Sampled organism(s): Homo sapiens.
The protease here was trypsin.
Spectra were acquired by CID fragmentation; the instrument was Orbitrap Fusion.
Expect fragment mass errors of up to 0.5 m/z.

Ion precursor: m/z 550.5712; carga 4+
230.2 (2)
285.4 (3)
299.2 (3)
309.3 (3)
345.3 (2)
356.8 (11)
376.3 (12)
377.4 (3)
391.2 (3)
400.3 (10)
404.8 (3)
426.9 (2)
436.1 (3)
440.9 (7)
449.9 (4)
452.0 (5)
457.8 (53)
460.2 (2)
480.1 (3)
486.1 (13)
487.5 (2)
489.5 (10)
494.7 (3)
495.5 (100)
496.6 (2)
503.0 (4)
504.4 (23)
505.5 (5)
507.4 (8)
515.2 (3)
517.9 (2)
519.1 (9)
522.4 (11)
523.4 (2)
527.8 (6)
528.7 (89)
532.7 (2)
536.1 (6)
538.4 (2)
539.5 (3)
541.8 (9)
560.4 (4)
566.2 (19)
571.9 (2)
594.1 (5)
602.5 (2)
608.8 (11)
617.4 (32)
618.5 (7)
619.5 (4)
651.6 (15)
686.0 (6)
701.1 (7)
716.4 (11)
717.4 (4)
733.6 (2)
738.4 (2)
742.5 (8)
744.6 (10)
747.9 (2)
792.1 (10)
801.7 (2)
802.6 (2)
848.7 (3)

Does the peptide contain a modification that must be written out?
Yes, as follows: a TMT 6/10/11-plex tag on the N-terminus, a TMT 6/10/11-plex tag on K8 and a TMT 6/10/11-plex tag on K13.

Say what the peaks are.
345.3: b1, 356.8: b4^2+, 376.3: y1, 377.4: y1 isotope, 400.3: b5^2+, 449.9: b6^2+, 457.8: b8^3+, 460.2: b2, 495.5: b9^3+, 504.4: y2, 505.5: y2 isotope, 528.7: b10^3+, 566.2: b11^3+, 594.1: y6^2+, 608.8: b12^3+, 617.4: y3, 618.5: y3 isotope, 651.6: y7^2+, 686.0: b8^2+, 701.1: y8^2+, 716.4: y4, 717.4: y4 isotope, 742.5: b9^2+, 744.6: y9^2+, 792.1: b10^2+, 848.7: b11^2+

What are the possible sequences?
- [+229.1629]-DDHDSVDK[+229.1629]IVIQK[+229.1629]	99%